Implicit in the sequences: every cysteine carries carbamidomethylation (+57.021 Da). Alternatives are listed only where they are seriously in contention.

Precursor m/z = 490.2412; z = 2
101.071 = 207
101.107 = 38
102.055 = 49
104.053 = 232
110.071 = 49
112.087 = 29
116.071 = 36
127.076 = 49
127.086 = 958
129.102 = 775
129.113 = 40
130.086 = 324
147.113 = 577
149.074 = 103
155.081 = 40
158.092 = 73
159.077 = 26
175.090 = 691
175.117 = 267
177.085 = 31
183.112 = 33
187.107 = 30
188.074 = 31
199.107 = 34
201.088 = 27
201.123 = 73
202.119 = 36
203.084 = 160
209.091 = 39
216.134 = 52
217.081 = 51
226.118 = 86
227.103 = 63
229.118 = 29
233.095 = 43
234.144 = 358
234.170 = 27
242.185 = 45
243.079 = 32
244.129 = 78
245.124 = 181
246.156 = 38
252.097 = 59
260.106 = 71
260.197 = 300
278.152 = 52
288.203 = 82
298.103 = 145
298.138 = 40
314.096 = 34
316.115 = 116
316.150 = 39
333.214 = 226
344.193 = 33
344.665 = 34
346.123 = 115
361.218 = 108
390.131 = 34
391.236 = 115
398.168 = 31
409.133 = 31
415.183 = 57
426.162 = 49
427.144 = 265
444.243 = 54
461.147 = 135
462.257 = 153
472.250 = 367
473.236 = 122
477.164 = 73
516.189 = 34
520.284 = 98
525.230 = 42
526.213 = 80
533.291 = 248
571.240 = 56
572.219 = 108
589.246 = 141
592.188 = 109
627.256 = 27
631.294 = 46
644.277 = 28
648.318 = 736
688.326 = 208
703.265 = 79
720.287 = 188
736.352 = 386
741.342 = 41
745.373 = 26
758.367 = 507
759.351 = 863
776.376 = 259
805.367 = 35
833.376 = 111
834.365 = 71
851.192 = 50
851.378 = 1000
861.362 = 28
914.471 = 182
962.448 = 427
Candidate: KDSEEMLK [secure]
Fragment ions:
101.107	a1
102.055	Imm-E
104.053	Imm-M
129.102	y1-18
130.086	y1-17
147.113	y1
216.134	a2
226.118	b2-18
227.103	b2-17
242.185	y2-18
244.129	b2
260.197	y2
346.123	internal SEE
390.131	internal EEM
391.236	y3
461.147	internal DSEE
477.164	internal SEEM
520.284	y4
571.240	b5-18
572.219	b5-17
589.246	b5
703.265	b6-17
720.287	b6
736.352	y6
833.376	b7
851.378	y7

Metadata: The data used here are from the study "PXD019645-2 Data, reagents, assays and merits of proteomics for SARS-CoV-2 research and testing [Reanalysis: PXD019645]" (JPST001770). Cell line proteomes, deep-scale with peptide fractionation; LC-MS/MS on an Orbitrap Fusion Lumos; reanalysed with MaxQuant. The protease used was trypsin. Acquisition was done on Orbitrap Fusion Lumos.